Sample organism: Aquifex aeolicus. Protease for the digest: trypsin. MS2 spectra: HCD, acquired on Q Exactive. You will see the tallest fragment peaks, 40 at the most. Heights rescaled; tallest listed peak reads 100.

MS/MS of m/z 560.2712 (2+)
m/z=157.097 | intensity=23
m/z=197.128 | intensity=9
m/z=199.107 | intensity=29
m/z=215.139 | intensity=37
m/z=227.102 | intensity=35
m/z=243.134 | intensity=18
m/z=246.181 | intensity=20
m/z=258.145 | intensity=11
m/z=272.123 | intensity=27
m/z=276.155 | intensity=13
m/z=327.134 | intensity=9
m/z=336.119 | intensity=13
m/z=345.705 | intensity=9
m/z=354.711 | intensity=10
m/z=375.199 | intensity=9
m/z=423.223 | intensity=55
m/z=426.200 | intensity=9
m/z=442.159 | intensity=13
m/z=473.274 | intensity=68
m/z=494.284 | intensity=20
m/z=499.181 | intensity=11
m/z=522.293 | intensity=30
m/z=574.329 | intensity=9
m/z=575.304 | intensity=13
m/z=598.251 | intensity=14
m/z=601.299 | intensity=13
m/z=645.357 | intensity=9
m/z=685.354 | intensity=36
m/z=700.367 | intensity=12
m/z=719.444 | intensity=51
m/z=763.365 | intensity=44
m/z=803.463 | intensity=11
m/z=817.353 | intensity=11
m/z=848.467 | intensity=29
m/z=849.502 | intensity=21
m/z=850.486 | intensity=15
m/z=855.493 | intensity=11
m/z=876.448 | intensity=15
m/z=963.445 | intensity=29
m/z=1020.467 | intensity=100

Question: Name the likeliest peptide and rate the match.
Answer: VGDYYVFEK
Certainty: high

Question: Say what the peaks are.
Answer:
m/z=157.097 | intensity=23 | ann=b2
m/z=197.128 | intensity=9 | ann=unassigned
m/z=199.107 | intensity=29 | ann=unassigned
m/z=215.139 | intensity=37 | ann=unassigned
m/z=227.102 | intensity=35 | ann=unassigned
m/z=243.134 | intensity=18 | ann=unassigned
m/z=246.181 | intensity=20 | ann=unassigned
m/z=258.145 | intensity=11 | ann=y2-H2O
m/z=272.123 | intensity=27 | ann=b3
m/z=276.155 | intensity=13 | ann=y2
m/z=327.134 | intensity=9 | ann=unassigned
m/z=336.119 | intensity=13 | ann=GDY internal
m/z=345.705 | intensity=9 | ann=unassigned
m/z=354.711 | intensity=10 | ann=unassigned
m/z=375.199 | intensity=9 | ann=unassigned
m/z=423.223 | intensity=55 | ann=y3
m/z=426.200 | intensity=9 | ann=YYV internal
m/z=442.159 | intensity=13 | ann=DYY internal
m/z=473.274 | intensity=68 | ann=unassigned
m/z=494.284 | intensity=20 | ann=unassigned
m/z=499.181 | intensity=11 | ann=GDYY internal
m/z=522.293 | intensity=30 | ann=y4
m/z=574.329 | intensity=9 | ann=unassigned
m/z=575.304 | intensity=13 | ann=unassigned
m/z=598.251 | intensity=14 | ann=b5
m/z=601.299 | intensity=13 | ann=unassigned
m/z=645.357 | intensity=9 | ann=unassigned
m/z=685.354 | intensity=36 | ann=y5
m/z=700.367 | intensity=12 | ann=unassigned
m/z=719.444 | intensity=51 | ann=unassigned
m/z=763.365 | intensity=44 | ann=unassigned
m/z=803.463 | intensity=11 | ann=unassigned
m/z=817.353 | intensity=11 | ann=unassigned
m/z=848.467 | intensity=29 | ann=unassigned
m/z=849.502 | intensity=21 | ann=unassigned
m/z=850.486 | intensity=15 | ann=unassigned
m/z=855.493 | intensity=11 | ann=unassigned
m/z=876.448 | intensity=15 | ann=unassigned
m/z=963.445 | intensity=29 | ann=y7
m/z=1020.467 | intensity=100 | ann=y8

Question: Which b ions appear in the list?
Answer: b2, b3 and b5.

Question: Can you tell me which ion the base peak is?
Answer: That peak, m/z 1020.467, is y8: the last 8 residues (GDYYVFEK), charge 1+.

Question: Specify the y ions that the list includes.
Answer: y2, y3, y4, y5, y7 and y8.

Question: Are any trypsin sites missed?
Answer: None.